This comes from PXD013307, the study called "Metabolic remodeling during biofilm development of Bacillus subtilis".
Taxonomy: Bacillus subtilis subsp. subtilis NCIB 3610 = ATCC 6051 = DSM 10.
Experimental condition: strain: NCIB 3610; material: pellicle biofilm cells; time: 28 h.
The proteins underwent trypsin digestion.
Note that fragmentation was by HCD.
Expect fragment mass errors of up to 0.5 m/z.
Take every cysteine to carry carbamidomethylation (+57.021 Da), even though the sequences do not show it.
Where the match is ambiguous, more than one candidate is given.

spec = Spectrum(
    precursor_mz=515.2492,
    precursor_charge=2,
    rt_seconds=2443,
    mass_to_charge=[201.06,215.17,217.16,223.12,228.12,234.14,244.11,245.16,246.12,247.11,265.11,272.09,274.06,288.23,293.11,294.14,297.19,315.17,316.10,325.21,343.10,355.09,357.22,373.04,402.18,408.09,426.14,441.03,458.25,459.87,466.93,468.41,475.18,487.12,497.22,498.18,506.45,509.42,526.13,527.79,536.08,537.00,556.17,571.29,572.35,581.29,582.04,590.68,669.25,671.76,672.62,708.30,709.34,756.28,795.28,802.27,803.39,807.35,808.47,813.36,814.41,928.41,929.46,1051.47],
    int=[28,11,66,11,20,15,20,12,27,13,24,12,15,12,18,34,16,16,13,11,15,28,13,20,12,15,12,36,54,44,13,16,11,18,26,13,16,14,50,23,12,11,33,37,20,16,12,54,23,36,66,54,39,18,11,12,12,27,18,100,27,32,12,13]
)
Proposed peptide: TDGSIDFFK
Est. probability: 0.99
Mods: none; Calculated monoisotopic mass: 1028.4815 Da; Cleavages seen: 7 of 8; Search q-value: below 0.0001; Precursor neutral mass: 1028.484 Da; Order not shown by the fragments: F8-K9
Peak assignments:
294.14 y2
441.03 y3
556.17 y4
669.25 y5
756.28 y6
813.36 y7
928.41 y8
217.16 b2
274.06 b3
343.10 b4-H2O
571.29 b6-H2O
246.12 a3
506.45 parent-H2O++
814.41 y7 iso1
929.46 y8 iso1